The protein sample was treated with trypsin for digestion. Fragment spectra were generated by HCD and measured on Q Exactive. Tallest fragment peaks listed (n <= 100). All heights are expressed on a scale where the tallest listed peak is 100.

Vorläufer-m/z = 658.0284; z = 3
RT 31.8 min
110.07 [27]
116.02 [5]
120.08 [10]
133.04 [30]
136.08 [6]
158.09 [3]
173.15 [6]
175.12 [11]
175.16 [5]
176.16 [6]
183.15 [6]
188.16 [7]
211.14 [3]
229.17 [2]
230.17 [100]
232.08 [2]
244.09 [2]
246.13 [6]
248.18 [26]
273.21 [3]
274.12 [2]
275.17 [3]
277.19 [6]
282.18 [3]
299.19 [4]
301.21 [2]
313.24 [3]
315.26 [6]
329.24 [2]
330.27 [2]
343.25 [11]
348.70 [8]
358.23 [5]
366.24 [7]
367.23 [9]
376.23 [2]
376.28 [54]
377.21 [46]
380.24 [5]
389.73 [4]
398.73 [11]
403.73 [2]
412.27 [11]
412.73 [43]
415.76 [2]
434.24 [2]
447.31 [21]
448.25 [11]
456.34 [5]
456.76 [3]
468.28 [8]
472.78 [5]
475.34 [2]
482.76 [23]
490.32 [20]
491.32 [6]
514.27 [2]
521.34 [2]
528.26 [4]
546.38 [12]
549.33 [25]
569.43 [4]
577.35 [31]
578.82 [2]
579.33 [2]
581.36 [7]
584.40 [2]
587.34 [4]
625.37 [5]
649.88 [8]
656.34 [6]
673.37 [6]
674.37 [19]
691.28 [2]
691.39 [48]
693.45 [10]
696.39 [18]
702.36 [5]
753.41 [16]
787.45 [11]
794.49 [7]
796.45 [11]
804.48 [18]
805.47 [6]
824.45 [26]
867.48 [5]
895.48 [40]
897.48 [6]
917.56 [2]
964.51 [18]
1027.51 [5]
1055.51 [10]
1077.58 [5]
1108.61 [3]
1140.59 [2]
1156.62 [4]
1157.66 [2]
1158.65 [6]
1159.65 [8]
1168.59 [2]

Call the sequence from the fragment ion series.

From precursor m/z 658.0284 and charge 3+, the neutral mass comes to 1971.063 Da.

y ladder, starting at 19.018 for water plus a proton, read from the C-terminus:
y1 376.28: +357.26 = K(+229.16)
y2 490.32: +114.04 = N
y3 577.35: +87.03 = S
y4 691.39: +114.04 = N
y5 804.48: +113.09 = L/I
y6 917.56: +113.08 = L/I
Beyond the last y ion, up to the whole peptide (MH+): 1054.51 = a stretch of undetermined residues

b ions, from the N-terminus, starting at a proton (1.007):
b1 367.23: +366.22 = H with the terminal +229.16
b2 468.28: +101.05 = T
b3 581.36: +113.08 = L/I
b4 696.39: +115.03 = D
b5 753.41: +57.02 = G
b6 824.45: +71.04 = A
b7 895.48: +71.03 = A
b8 1055.51: +160.03 = C(+57.02)
b9 1168.59: +113.08 = L/I

[TMT6plex]-HTLDGAAC[Carbamidomethyl]LLNSNK[TMT6plex] matches; calculated mass 1971.061 Da. The mass differences alone cannot distinguish L from I.

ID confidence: firm, 99%
Labelled peaks: 110.07 = H immonium, 133.04 = C(cam) immonium, 230.17 = intact tag, 232.08 = AC[Carbamidomethyl] internal, 244.09 = DGA internal, 246.13 = C[Carbamidomethyl]L-CO internal, 274.12 = C[Carbamidomethyl]L internal, 282.18 = b3-H2O^2, 348.70 = b4^2, 367.23 = b1, 376.28 = y1, 377.21 = b5^2, 403.73 = b6-H2O^2, 412.73 = b6^2, 448.25 = b7^2, 468.28 = b2, 490.32 = y2, 528.26 = b8^2, 577.35 = y3, 581.36 = b3, 674.37 = y4-NH3, 691.39 = y4, 696.39 = b4, 753.41 = b5, 787.45 = y5-NH3, 796.45 = a6, 804.48 = y5, 824.45 = b6, 895.48 = b7, 917.56 = y6, 1027.51 = a8, 1055.51 = b8, 1168.59 = b9